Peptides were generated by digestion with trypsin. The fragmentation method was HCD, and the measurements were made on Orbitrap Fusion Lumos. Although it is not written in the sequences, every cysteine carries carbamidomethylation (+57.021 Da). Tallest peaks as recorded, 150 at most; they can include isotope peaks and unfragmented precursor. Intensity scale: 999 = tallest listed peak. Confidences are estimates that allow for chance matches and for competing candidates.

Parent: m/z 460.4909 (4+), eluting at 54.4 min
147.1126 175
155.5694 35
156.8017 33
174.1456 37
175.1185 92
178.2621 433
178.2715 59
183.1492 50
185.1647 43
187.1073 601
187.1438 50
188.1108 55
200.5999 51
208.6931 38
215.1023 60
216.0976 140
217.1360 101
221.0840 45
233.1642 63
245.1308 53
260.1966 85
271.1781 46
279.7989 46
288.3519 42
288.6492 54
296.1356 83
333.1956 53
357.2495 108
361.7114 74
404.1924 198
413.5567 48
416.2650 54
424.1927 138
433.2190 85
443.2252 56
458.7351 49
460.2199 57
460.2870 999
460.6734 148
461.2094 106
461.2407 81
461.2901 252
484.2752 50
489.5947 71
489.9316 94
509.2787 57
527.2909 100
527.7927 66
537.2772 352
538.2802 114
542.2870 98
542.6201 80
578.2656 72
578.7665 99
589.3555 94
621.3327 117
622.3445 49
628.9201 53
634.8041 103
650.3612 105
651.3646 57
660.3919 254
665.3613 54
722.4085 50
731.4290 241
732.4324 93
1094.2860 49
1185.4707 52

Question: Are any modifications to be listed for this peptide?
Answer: Modifications to report: none.

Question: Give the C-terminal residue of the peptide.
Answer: K (lysine).

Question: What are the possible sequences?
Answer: DVTGHYISPFHDIPLK
P(correct): 0.99
Other contenders: none

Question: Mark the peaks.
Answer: 147.1126 = y1, 187.1073 = a2, 188.1108 = a2 13C, 215.1023 = b2, 260.1966 = y2, 296.1356 = int TGH, 357.2495 = y3, 361.7114 = y6^2, 461.2407 = int YISP, 489.5947 = y12^3, 489.9316 = y12^3 13C, 527.2909 = y9^2, 527.7927 = y9^2 13C, 542.2870 = y14^3, 542.6201 = y14^3 13C, 665.3613 = y11^2

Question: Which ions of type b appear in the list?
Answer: b2.

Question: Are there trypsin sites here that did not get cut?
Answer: No missed sites.

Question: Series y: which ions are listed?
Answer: y1, y2, y3, y6, y9, y11, y12 and y14.